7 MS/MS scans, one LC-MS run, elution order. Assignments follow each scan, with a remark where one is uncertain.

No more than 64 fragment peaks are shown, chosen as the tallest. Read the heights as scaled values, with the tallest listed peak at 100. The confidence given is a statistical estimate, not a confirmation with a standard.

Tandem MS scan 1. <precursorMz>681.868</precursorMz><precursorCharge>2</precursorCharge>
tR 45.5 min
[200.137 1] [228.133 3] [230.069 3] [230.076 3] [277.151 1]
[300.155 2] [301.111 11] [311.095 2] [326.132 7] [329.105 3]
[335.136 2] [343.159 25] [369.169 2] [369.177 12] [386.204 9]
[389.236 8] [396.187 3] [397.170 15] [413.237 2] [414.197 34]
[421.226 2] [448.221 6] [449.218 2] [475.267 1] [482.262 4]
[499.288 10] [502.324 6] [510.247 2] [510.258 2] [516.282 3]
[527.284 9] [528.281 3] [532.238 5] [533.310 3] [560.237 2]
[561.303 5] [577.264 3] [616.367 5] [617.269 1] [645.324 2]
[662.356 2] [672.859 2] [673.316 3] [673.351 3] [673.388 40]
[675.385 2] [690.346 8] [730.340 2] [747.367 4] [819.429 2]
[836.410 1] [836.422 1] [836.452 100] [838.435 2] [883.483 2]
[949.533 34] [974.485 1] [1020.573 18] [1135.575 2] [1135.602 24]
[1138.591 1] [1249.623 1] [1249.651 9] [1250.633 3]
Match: LNDAIYGNLLEK [confident]
Calculated monoisotopic mass: 1361.7191 Da | Backbone bonds with an ion: 9 of 11 | Protein's organism: Candidatus Lokiarchaeum
Fragment annotation:
[200.137 1] [a2+] [228.133 3] [b2+] [230.069 3] [unknown] [230.076 3] [internal ND] [277.151 1] [unknown]
[300.155 2] [internal DAI] [301.111 11] [unknown] [311.095 2] [unknown] [326.132 7] [b3-NH3+] [329.105 3] [unknown]
[335.136 2] [internal YGN] [343.159 25] [b3+] [369.169 2] [unknown] [369.177 12] [unknown] [386.204 9] [a4+]
[389.236 8] [y3+] [396.187 3] [b4-H2O+] [397.170 15] [b4-NH3+] [413.237 2] [unknown] [414.197 34] [b4+]
[421.226 2] [unknown] [448.221 6] [internal IYGN] [449.218 2] [unknown] [475.267 1] [y8++] [482.262 4] [unknown]
[499.288 10] [a5+] [502.324 6] [y4+] [510.247 2] [unknown] [510.258 2] [b5-NH3+] [516.282 3] [unknown]
[527.284 9] [b5+] [528.281 3] [unknown] [532.238 5] [unknown] [533.310 3] [unknown] [560.237 2] [unknown]
[561.303 5] [unknown] [577.264 3] [unknown] [616.367 5] [y5+] [617.269 1] [unknown] [645.324 2] [unknown]
[662.356 2] [a6+] [672.859 2] [p-H2O++] [673.316 3] [b6-NH3+] [673.351 3] [p-NH3++] [673.388 40] [y6+]
[675.385 2] [unknown] [690.346 8] [b6+] [730.340 2] [b7-NH3+] [747.367 4] [b7+] [819.429 2] [y7-NH3+]
[836.410 1] [unknown] [836.422 1] [unknown] [836.452 100] [y7+] [838.435 2] [unknown] [883.483 2] [unknown]
[949.533 34] [y8+] [974.485 1] [b9+] [1020.573 18] [y9+] [1135.575 2] [unknown] [1135.602 24] [y10+]
[1138.591 1] [unknown] [1249.623 1] [unknown] [1249.651 9] [y11+] [1250.633 3] [unknown]

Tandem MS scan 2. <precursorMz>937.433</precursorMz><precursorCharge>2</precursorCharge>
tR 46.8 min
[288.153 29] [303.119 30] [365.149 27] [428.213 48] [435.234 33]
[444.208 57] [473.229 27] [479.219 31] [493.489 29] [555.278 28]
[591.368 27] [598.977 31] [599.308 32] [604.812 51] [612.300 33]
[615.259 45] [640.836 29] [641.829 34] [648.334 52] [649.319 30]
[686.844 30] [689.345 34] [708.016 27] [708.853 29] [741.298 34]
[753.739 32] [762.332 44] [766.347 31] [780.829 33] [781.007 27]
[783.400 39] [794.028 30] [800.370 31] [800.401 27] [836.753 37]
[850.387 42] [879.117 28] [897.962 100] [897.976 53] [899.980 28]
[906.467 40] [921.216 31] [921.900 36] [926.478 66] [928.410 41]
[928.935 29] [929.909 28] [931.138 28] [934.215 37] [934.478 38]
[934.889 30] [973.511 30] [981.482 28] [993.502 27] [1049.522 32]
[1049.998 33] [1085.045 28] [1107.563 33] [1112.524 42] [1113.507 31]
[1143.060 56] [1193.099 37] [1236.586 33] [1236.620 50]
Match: EEQDLFMGFQDVC[+57.0215]KK [probable]
Calculated monoisotopic mass: 1872.8386 Da | Backbone bonds with an ion: 5 of 14 | Protein's organism: Candidatus Lokiarchaeum
Fragment annotation:
[288.153 29] [unknown] [303.119 30] [unknown] [365.149 27] [unknown] [428.213 48] [unknown] [435.234 33] [y3+]
[444.208 57] [unknown] [473.229 27] [unknown] [479.219 31] [unknown] [493.489 29] [unknown] [555.278 28] [unknown]
[591.368 27] [unknown] [598.977 31] [unknown] [599.308 32] [unknown] [604.812 51] [unknown] [612.300 33] [unknown]
[615.259 45] [b5+] [640.836 29] [unknown] [641.829 34] [unknown] [648.334 52] [unknown] [649.319 30] [unknown]
[686.844 30] [y11++] [689.345 34] [unknown] [708.016 27] [unknown] [708.853 29] [unknown] [741.298 34] [unknown]
[753.739 32] [unknown] [762.332 44] [b6+] [766.347 31] [unknown] [780.829 33] [unknown] [781.007 27] [unknown]
[783.400 39] [unknown] [794.028 30] [unknown] [800.370 31] [unknown] [800.401 27] [unknown] [836.753 37] [unknown]
[850.387 42] [unknown] [879.117 28] [unknown] [897.962 100] [unknown] [897.976 53] [unknown] [899.980 28] [unknown]
[906.467 40] [unknown] [921.216 31] [unknown] [921.900 36] [unknown] [926.478 66] [unknown] [928.410 41] [p-H2O++]
[928.935 29] [unknown] [929.909 28] [unknown] [931.138 28] [unknown] [934.215 37] [unknown] [934.478 38] [unknown]
[934.889 30] [unknown] [973.511 30] [unknown] [981.482 28] [y8+] [993.502 27] [unknown] [1049.522 32] [unknown]
[1049.998 33] [unknown] [1085.045 28] [unknown] [1107.563 33] [unknown] [1112.524 42] [y9+] [1113.507 31] [unknown]
[1143.060 56] [unknown] [1193.099 37] [unknown] [1236.586 33] [unknown] [1236.620 50] [unknown]

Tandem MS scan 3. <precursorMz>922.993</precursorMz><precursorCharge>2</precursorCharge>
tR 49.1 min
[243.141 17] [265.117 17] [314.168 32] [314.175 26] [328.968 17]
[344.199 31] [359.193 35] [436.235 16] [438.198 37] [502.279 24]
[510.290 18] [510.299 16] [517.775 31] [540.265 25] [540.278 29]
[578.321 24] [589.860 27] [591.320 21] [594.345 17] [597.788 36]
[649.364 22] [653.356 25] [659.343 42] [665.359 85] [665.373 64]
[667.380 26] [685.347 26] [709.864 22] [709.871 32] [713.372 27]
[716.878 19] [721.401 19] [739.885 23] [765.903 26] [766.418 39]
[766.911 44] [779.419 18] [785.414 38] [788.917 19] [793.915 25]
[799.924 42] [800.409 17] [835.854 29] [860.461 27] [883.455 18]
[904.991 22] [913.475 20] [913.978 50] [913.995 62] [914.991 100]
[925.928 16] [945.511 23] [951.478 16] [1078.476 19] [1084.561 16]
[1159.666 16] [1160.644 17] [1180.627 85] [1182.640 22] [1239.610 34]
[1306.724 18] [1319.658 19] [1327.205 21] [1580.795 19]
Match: EAIITHPSLPVFYETK [probable]
Calculated monoisotopic mass: 1843.9720 Da | Backbone bonds with an ion: 6 of 15 | Protein's organism: Candidatus Lokiarchaeum
Fragment annotation:
[243.141 17] [unknown] [265.117 17] [unknown] [314.168 32] [b3+] [314.175 26] [unknown] [328.968 17] [unknown]
[344.199 31] [internal PVF] [359.193 35] [y3-H2O+] [436.235 16] [unknown] [438.198 37] [unknown] [502.279 24] [unknown]
[510.290 18] [b5-H2O+] [510.299 16] [unknown] [517.775 31] [unknown] [540.265 25] [y4+] [540.278 29] [unknown]
[578.321 24] [unknown] [589.860 27] [unknown] [591.320 21] [unknown] [594.345 17] [unknown] [597.788 36] [unknown]
[649.364 22] [unknown] [653.356 25] [b12++] [659.343 42] [y11++] [665.359 85] [b6+] [665.373 64] [unknown]
[667.380 26] [unknown] [685.347 26] [unknown] [709.864 22] [unknown] [709.871 32] [y12++] [713.372 27] [unknown]
[716.878 19] [unknown] [721.401 19] [unknown] [739.885 23] [unknown] [765.903 26] [unknown] [766.418 39] [y13++]
[766.911 44] [unknown] [779.419 18] [unknown] [785.414 38] [unknown] [788.917 19] [unknown] [793.915 25] [unknown]
[799.924 42] [unknown] [800.409 17] [unknown] [835.854 29] [unknown] [860.461 27] [unknown] [883.455 18] [y7+]
[904.991 22] [unknown] [913.475 20] [unknown] [913.978 50] [unknown] [913.995 62] [p-H2O++] [914.991 100] [unknown]
[925.928 16] [unknown] [945.511 23] [unknown] [951.478 16] [unknown] [1078.476 19] [unknown] [1084.561 16] [unknown]
[1159.666 16] [unknown] [1160.644 17] [unknown] [1180.627 85] [y10+] [1182.640 22] [unknown] [1239.610 34] [unknown]
[1306.724 18] [unknown] [1319.658 19] [unknown] [1327.205 21] [unknown] [1580.795 19] [unknown]

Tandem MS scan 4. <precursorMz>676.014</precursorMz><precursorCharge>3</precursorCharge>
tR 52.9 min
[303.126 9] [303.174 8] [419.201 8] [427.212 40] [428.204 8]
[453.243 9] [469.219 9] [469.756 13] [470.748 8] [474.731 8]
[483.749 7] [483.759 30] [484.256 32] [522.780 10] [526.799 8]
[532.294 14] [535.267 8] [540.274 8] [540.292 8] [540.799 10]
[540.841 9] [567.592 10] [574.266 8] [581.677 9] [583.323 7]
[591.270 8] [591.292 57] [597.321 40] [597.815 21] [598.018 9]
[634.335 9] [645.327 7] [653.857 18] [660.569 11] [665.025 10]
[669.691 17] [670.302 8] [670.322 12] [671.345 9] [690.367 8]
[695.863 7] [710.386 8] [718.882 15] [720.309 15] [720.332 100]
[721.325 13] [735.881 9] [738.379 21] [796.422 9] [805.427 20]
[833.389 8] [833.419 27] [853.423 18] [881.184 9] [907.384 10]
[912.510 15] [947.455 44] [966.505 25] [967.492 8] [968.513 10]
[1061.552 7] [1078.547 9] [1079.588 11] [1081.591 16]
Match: ALGRDPQDLLNIEGPFDR [probable]
Calculated monoisotopic mass: 2025.0280 Da | Backbone bonds with an ion: 7 of 17 | Protein's organism: Candidatus Lokiarchaeum
Fragment annotation:
[303.126 9] [unknown] [303.174 8] [unknown] [419.201 8] [y3-H2O+] [427.212 40] [b8++] [428.204 8] [unknown]
[453.243 9] [unknown] [469.219 9] [unknown] [469.756 13] [unknown] [470.748 8] [unknown] [474.731 8] [unknown]
[483.749 7] [b9++] [483.759 30] [unknown] [484.256 32] [unknown] [522.780 10] [unknown] [526.799 8] [unknown]
[532.294 14] [unknown] [535.267 8] [unknown] [540.274 8] [unknown] [540.292 8] [b10++] [540.799 10] [unknown]
[540.841 9] [unknown] [567.592 10] [unknown] [574.266 8] [y5-NH3+] [581.677 9] [unknown] [583.323 7] [unknown]
[591.270 8] [unknown] [591.292 57] [y5+] [597.321 40] [b11++] [597.815 21] [unknown] [598.018 9] [unknown]
[634.335 9] [unknown] [645.327 7] [unknown] [653.857 18] [b12++] [660.569 11] [unknown] [665.025 10] [unknown]
[669.691 17] [unknown] [670.302 8] [unknown] [670.322 12] [unknown] [671.345 9] [unknown] [690.367 8] [unknown]
[695.863 7] [unknown] [710.386 8] [unknown] [718.882 15] [unknown] [720.309 15] [unknown] [720.332 100] [y6+]
[721.325 13] [unknown] [735.881 9] [unknown] [738.379 21] [b7+] [796.422 9] [unknown] [805.427 20] [unknown]
[833.389 8] [unknown] [833.419 27] [y7+] [853.423 18] [b8+] [881.184 9] [unknown] [907.384 10] [unknown]
[912.510 15] [unknown] [947.455 44] [y8+] [966.505 25] [b9+] [967.492 8] [unknown] [968.513 10] [unknown]
[1061.552 7] [unknown] [1078.547 9] [unknown] [1079.588 11] [b10+] [1081.591 16] [unknown]

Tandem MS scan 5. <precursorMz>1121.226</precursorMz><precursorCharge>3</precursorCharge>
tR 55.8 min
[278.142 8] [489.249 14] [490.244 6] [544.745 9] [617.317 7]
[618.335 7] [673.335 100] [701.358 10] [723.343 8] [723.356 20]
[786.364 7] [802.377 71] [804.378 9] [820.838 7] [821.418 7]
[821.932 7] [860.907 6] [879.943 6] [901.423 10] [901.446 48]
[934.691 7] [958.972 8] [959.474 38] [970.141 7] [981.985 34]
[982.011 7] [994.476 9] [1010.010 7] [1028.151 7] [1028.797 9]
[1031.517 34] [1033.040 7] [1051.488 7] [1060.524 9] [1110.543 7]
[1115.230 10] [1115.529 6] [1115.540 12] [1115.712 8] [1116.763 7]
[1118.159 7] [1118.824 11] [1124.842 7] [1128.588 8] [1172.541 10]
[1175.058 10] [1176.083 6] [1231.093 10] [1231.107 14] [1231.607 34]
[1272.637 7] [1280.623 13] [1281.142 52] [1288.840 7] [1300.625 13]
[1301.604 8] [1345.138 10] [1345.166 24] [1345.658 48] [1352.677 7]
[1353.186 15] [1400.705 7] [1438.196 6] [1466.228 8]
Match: IVGYNTEADVHFVPVSAYVGDNLVEPSPNMK [probable]
Calculated monoisotopic mass: 3360.6336 Da | Backbone bonds with an ion: 8 of 30 | Protein's organism: Candidatus Lokiarchaeum
Fragment annotation:
[278.142 8] [unknown] [489.249 14] [y4+] [490.244 6] [unknown] [544.745 9] [unknown] [617.317 7] [unknown]
[618.335 7] [unknown] [673.335 100] [y6+] [701.358 10] [unknown] [723.343 8] [unknown] [723.356 20] [b13++]
[786.364 7] [unknown] [802.377 71] [y7+] [804.378 9] [unknown] [820.838 7] [unknown] [821.418 7] [b15++]
[821.932 7] [unknown] [860.907 6] [y16++] [879.943 6] [unknown] [901.423 10] [unknown] [901.446 48] [y8+]
[934.691 7] [unknown] [958.972 8] [y18++] [959.474 38] [unknown] [970.141 7] [unknown] [981.985 34] [b18++]
[982.011 7] [unknown] [994.476 9] [unknown] [1010.010 7] [unknown] [1028.151 7] [unknown] [1028.797 9] [unknown]
[1031.517 34] [b19++] [1033.040 7] [unknown] [1051.488 7] [unknown] [1060.524 9] [unknown] [1110.543 7] [unknown]
[1115.230 10] [unknown] [1115.529 6] [unknown] [1115.540 12] [p-NH3+++] [1115.712 8] [unknown] [1116.763 7] [unknown]
[1118.159 7] [unknown] [1118.824 11] [unknown] [1124.842 7] [unknown] [1128.588 8] [unknown] [1172.541 10] [unknown]
[1175.058 10] [unknown] [1176.083 6] [unknown] [1231.093 10] [unknown] [1231.107 14] [b23++] [1231.607 34] [b23++ isotope]
[1272.637 7] [unknown] [1280.623 13] [unknown] [1281.142 52] [unknown] [1288.840 7] [unknown] [1300.625 13] [y12+]
[1301.604 8] [unknown] [1345.138 10] [unknown] [1345.166 24] [b25++] [1345.658 48] [b25++ isotope] [1352.677 7] [unknown]
[1353.186 15] [unknown] [1400.705 7] [unknown] [1438.196 6] [unknown] [1466.228 8] [unknown]

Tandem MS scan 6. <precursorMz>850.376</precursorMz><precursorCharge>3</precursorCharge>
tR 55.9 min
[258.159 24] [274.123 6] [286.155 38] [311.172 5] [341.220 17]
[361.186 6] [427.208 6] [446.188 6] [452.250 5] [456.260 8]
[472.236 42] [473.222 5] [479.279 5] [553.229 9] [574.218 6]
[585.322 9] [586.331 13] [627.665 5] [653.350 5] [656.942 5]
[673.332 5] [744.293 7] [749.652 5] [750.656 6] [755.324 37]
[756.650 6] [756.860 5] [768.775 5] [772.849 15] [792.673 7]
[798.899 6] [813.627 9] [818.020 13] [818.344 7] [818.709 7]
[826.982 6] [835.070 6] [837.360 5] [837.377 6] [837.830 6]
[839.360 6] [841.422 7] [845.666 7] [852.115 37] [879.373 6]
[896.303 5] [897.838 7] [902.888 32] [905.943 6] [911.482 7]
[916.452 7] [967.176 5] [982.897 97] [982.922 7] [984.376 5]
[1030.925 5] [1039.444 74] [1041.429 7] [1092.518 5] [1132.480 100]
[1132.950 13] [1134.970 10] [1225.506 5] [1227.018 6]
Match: VWWLC[+57.0215]MEC[+57.0215]GYWHYAEHPPK [confident]
Calculated monoisotopic mass: 2548.0915 Da | Backbone bonds with an ion: 9 of 18 | Protein's organism: Candidatus Lokiarchaeum
Fragment annotation:
[258.159 24] [a2+] [274.123 6] [internal LC[+57.0215]] [286.155 38] [b2+] [311.172 5] [unknown] [341.220 17] [y3+]
[361.186 6] [unknown] [427.208 6] [unknown] [446.188 6] [unknown] [452.250 5] [unknown] [456.260 8] [unknown]
[472.236 42] [b3+] [473.222 5] [unknown] [479.279 5] [unknown] [553.229 9] [unknown] [574.218 6] [unknown]
[585.322 9] [b4+] [586.331 13] [unknown] [627.665 5] [unknown] [653.350 5] [unknown] [656.942 5] [unknown]
[673.332 5] [unknown] [744.293 7] [unknown] [749.652 5] [unknown] [750.656 6] [unknown] [755.324 37] [y17+++]
[756.650 6] [unknown] [756.860 5] [unknown] [768.775 5] [unknown] [772.849 15] [y12++] [792.673 7] [unknown]
[798.899 6] [unknown] [813.627 9] [unknown] [818.020 13] [unknown] [818.344 7] [unknown] [818.709 7] [unknown]
[826.982 6] [unknown] [835.070 6] [unknown] [837.360 5] [y13++] [837.377 6] [unknown] [837.830 6] [unknown]
[839.360 6] [unknown] [841.422 7] [y7+] [845.666 7] [unknown] [852.115 37] [unknown] [879.373 6] [unknown]
[896.303 5] [unknown] [897.838 7] [unknown] [902.888 32] [y14++] [905.943 6] [unknown] [911.482 7] [unknown]
[916.452 7] [unknown] [967.176 5] [unknown] [982.897 97] [y15++] [982.922 7] [unknown] [984.376 5] [unknown]
[1030.925 5] [y16-NH3++] [1039.444 74] [y16++] [1041.429 7] [unknown] [1092.518 5] [unknown] [1132.480 100] [y17++]
[1132.950 13] [unknown] [1134.970 10] [unknown] [1225.506 5] [y18++] [1227.018 6] [unknown]

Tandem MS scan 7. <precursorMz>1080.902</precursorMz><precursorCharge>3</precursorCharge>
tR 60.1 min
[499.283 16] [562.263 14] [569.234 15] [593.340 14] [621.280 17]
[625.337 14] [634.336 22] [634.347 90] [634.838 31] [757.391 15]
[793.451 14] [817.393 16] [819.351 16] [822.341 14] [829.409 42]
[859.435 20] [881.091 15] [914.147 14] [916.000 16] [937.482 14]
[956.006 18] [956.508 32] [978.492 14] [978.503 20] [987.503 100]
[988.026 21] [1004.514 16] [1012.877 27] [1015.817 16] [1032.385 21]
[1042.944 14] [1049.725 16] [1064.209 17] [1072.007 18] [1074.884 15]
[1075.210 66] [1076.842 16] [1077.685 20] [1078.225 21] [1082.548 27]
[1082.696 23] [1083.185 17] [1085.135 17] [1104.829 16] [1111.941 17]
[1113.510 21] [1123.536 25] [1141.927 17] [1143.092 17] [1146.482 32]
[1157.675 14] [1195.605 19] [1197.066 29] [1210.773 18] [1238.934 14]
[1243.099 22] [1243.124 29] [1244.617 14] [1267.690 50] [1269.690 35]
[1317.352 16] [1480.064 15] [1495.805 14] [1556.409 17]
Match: KISELEDTDIVSSNTLDLPLTPLDENLQK [possible]
Fragment annotation:
[499.283 16] [unknown] [562.263 14] [unknown] [569.234 15] [unknown] [593.340 14] [unknown] [621.280 17] [unknown]
[625.337 14] [y11-H2O++] [634.336 22] [unknown] [634.347 90] [y11++] [634.838 31] [unknown] [757.391 15] [unknown]
[793.451 14] [unknown] [817.393 16] [unknown] [819.351 16] [unknown] [822.341 14] [unknown] [829.409 42] [unknown]
[859.435 20] [unknown] [881.091 15] [unknown] [914.147 14] [unknown] [916.000 16] [unknown] [937.482 14] [unknown]
[956.006 18] [y17++] [956.508 32] [y8+] [978.492 14] [b18-H2O++] [978.503 20] [unknown] [987.503 100] [b18++]
[988.026 21] [unknown] [1004.514 16] [unknown] [1012.877 27] [unknown] [1015.817 16] [unknown] [1032.385 21] [unknown]
[1042.944 14] [unknown] [1049.725 16] [unknown] [1064.209 17] [unknown] [1072.007 18] [unknown] [1074.884 15] [p-H2O+++]
[1075.210 66] [p-NH3+++] [1076.842 16] [unknown] [1077.685 20] [unknown] [1078.225 21] [unknown] [1082.548 27] [unknown]
[1082.696 23] [unknown] [1083.185 17] [unknown] [1085.135 17] [unknown] [1104.829 16] [unknown] [1111.941 17] [unknown]
[1113.510 21] [unknown] [1123.536 25] [unknown] [1141.927 17] [unknown] [1143.092 17] [b21++] [1146.482 32] [unknown]
[1157.675 14] [unknown] [1195.605 19] [unknown] [1197.066 29] [unknown] [1210.773 18] [unknown] [1238.934 14] [unknown]
[1243.099 22] [unknown] [1243.124 29] [unknown] [1244.617 14] [unknown] [1267.690 50] [y11+] [1269.690 35] [unknown]
[1317.352 16] [unknown] [1480.064 15] [unknown] [1495.805 14] [y13+] [1556.409 17] [unknown]

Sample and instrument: Species: Candidatus Lokiarchaeum ossiferum. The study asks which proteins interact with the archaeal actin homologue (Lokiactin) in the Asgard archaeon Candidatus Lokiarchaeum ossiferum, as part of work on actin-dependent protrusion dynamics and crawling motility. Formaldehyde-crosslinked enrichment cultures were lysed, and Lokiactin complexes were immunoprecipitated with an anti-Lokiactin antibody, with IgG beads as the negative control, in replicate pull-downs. Sample details: material: formaldehyde-crosslinked cell lysate; treatment: anti-Lokiactin antibody pull-down; extract: immunoprecipitation, on-bead digest. Protein digestion was performed with trypsin. Instrument of acquisition: timsTOF HT.